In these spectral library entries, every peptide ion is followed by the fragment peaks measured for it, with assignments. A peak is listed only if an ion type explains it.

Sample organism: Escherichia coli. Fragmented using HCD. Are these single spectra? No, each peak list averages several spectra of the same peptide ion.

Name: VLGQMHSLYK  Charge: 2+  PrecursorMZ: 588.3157
mz:129.1024 ab:30 [y1-H2O]
mz:130.0865 ab:26 [y1-NH3]
mz:136.0759 ab:21 [Y immonium]
mz:147.1130 ab:38 [y1]
mz:185.1649 ab:100 [a2]
mz:213.1595 ab:35 [b2]
mz:310.1757 ab:16 [y2]
mz:482.2413 ab:18 [y8²⁺]
mz:510.2949 ab:18 [y4]
mz:538.7825 ab:18 [y9²⁺]
mz:647.3502 ab:22 [y5]
mz:778.3884 ab:25 [y6]
mz:963.4704 ab:53 [y8]
Chance of being right: 99%